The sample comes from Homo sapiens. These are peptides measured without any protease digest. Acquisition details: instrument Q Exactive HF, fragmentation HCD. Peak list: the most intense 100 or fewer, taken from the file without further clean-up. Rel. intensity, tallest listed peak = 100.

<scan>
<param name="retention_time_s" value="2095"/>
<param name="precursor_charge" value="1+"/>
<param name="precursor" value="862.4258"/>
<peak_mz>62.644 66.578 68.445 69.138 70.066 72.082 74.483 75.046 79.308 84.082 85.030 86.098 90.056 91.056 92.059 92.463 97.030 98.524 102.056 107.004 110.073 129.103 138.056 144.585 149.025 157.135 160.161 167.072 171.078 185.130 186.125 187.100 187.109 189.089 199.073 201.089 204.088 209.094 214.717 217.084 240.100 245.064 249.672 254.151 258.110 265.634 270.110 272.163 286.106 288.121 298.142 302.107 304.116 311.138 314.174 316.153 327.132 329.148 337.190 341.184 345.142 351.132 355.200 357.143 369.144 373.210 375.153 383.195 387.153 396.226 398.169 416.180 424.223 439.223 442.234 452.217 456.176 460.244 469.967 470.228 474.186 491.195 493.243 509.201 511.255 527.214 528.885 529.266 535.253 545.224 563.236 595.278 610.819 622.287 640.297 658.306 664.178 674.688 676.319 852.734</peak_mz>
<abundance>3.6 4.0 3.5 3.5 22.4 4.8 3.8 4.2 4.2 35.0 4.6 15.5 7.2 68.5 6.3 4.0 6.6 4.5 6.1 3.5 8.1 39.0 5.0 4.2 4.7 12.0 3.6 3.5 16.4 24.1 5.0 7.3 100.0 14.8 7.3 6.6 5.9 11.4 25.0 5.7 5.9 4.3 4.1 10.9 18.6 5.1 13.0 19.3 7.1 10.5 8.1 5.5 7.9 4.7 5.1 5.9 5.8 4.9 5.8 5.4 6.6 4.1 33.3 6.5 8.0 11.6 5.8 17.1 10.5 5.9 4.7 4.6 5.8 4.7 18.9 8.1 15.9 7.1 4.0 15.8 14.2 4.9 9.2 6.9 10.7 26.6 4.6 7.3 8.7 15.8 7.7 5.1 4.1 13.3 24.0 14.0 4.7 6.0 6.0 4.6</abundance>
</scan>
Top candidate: ALSTSSEPA [0.99]
Calculated monoisotopic mass: 861.4080 Da; Precursor mass error: +12.2 ppm; Intensity explained: 31%; Source protein: Large ribosomal subunit protein uL18m (MRPL18, Q9H0U6); Position in protein: 23-31; Measured neutral mass: 861.419 Da; Order taken from the database: A1-L2
Peak identities:
187.109 → y2
355.200 → b4-18
185.130 → b2
70.066 → P immonium
272.163 → b3
442.234 → b5-18
86.098 → L/I immonium
658.306 → b7-18
157.135 → a2
373.210 → b4
298.142 → y3-18
304.116 → int(SSE)
529.266 → b6-18
90.056 → y1
286.106 → int(SSE-18)
460.244 → b5
102.056 → E immonium
676.319 → b7
316.153 → y3